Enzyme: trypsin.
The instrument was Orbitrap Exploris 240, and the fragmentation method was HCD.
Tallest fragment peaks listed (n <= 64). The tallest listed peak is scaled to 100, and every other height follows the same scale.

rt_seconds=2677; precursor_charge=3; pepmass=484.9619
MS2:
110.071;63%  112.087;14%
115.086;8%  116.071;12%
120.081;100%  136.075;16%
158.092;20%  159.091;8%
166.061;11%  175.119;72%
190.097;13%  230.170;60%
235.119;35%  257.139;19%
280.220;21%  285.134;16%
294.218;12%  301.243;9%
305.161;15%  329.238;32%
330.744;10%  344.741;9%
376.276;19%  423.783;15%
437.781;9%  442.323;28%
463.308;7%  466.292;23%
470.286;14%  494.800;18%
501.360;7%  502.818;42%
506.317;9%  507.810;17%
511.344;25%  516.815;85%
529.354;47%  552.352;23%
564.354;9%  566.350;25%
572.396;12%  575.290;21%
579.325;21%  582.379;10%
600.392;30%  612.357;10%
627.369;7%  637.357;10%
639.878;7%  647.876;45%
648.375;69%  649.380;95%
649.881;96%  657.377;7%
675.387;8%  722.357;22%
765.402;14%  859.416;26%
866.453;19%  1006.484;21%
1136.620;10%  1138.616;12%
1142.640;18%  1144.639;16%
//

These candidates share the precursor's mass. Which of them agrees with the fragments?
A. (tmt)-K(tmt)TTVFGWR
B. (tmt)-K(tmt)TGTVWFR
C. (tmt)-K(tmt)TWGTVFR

C, which is (tmt)-K(tmt)TWGTVFR.

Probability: 0.99
Ion assignments:
112.087 → R-NH3 immonium
120.081 → F immonium
158.092 → y1-NH3+
159.091 → W immonium
175.119 → y1+
230.170 → whole tag
294.218 → b1++
305.161 → y2-NH3+
344.741 → b2++
437.781 → b3++
466.292 → b4++
507.810 → b5-H2O++
516.815 → b5++
566.350 → b6++
579.325 → y5+
639.878 → b7++
765.402 → y6+
866.453 → y7+
Probably mixed in: (tmt)-VLSAPPHFHFGQTNR/4 at m/z 485.01, with b2+ 442.323, b3+ 529.354, y5+ 575.290, b4+ 600.392, y6+ 722.357, y7+ 859.416, y8+ 1006.484